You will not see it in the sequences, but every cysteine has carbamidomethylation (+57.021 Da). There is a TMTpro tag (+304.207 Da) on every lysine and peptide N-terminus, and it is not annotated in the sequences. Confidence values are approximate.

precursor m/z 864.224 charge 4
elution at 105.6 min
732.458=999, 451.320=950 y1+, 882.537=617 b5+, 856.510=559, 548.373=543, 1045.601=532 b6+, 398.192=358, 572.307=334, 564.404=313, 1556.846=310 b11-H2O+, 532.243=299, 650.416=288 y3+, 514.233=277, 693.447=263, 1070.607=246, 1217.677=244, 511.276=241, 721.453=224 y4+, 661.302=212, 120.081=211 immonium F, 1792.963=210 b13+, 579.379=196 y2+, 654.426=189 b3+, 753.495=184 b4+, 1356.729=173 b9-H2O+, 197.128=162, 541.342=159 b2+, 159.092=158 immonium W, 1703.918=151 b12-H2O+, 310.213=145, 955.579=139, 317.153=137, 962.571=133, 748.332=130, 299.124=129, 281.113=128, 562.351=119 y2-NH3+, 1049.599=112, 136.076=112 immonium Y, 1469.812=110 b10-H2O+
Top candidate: HVLVEYPMTLSFAAAQELWELAAQK
Match probability: 90%
PTMs: only the fixed ones | Theoretical neutral mass: 3452.8663 Da | Explained intensity: 44% | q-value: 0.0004 | From protein: Biliverdin reductase A (Blvra, P46844) | Position in protein: 92-116 | Measured neutral mass: 3452.867 Da | Residues whose order the peaks leave open: H1-V2, P7-A13, A14-L21

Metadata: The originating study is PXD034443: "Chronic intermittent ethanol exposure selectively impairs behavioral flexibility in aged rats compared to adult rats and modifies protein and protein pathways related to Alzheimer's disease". The biological source of the sample is Rattus norvegicus. Experimental condition: material: hippocampus; time: young adult (8 weeks old at start); tmt mix: ethanol gavage and water gavage rats; fraction: 18. For digestion, trypsin was used. The peptides were measured on Q Exactive HF.